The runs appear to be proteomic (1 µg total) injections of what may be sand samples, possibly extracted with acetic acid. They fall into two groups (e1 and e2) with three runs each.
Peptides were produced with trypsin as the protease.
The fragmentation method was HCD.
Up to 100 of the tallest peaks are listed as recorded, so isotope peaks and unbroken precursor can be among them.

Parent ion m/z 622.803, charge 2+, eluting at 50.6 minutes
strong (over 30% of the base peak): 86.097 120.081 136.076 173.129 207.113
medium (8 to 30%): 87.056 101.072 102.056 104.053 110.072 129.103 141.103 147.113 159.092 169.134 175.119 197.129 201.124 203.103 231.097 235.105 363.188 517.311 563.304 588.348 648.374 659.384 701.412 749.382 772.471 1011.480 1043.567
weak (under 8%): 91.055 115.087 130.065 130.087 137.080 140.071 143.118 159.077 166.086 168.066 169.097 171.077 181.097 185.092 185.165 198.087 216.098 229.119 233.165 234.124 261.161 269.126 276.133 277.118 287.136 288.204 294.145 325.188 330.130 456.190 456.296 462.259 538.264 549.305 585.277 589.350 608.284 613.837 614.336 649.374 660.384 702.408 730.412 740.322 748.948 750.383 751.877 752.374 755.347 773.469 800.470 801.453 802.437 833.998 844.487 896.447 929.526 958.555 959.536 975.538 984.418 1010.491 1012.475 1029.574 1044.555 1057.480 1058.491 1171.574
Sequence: AYNFWTVSEK
Probability correct: 99%
Lower-ranked matches: nothing close
Mods: none
Formula: C59H81N13O17
Theoretical neutral mass: 1243.5873 Da
Bonds covered: 7 of 9
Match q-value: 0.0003
Order not fixed by the main ion series: A1-Y2, S8-E9
Explained peaks: {"136.076": "imm Y", "207.113": "a2", "120.081": "imm F", "159.092": "imm W", "749.382": "y6", "363.188": "y3", "235.105": "b2", "563.304": "y5", "129.103": "y1-18", "147.113": "y1", "102.056": "imm E", "87.056": "imm N", "462.259": "y4", "137.080": "imm Y M+1", "130.087": "y1-17", "750.383": "y6 M+1", "896.447": "y7", "1010.491": "y8"}